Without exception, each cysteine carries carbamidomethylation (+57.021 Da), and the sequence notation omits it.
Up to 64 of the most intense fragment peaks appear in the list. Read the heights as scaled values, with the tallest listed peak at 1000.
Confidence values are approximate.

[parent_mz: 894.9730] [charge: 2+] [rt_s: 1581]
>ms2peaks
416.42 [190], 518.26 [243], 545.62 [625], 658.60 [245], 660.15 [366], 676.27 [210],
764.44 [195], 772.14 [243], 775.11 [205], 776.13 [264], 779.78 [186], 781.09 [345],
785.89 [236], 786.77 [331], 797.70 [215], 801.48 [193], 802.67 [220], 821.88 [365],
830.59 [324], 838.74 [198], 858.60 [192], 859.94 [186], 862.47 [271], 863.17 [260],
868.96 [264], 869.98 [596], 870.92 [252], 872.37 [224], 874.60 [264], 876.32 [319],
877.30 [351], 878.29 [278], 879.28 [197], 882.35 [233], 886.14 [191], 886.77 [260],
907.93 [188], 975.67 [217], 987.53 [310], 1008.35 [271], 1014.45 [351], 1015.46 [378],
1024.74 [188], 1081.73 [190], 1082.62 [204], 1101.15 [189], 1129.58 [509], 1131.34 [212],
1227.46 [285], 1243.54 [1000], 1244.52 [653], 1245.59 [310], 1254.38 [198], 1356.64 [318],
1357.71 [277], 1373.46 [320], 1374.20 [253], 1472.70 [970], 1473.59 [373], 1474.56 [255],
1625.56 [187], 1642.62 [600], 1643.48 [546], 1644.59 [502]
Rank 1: VFDALNDIDQLEVGIK [99%]
PTMs: none | Chemical formula: C80H129N19O27 | Theoretical neutral mass: 1787.9305 Da | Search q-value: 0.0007 | Source protein: Pyruvate carboxylase (LEL_05014, A0A168HSH6) | Protein positions: 692-707 | Measured neutral mass: 1787.931 Da | Stretches of unproven order: V1-F2, D3-A4, I8-Q10, L11-E12, G14-I15
Peak identities: 416.42 y4, 518.26 a5, 660.15 b6, 772.14 y14^2+, 775.11 b7, 886.14 p-H2O^2+, 1014.45 y9, 1129.58 y10, 1131.34 b10, 1227.46 b11-NH3, 1243.54 y11, 1356.64 y12, 1357.71 y12 isotope, 1373.46 b12, 1472.70 b13, 1473.59 b13 isotope, 1642.62 b15, 1643.48 b15 isotope

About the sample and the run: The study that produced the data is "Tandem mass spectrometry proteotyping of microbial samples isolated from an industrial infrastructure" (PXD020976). Proteolytic enzyme: trypsin. The instrument used was LTQ Orbitrap. Expect fragment mass errors of up to 0.5 m/z.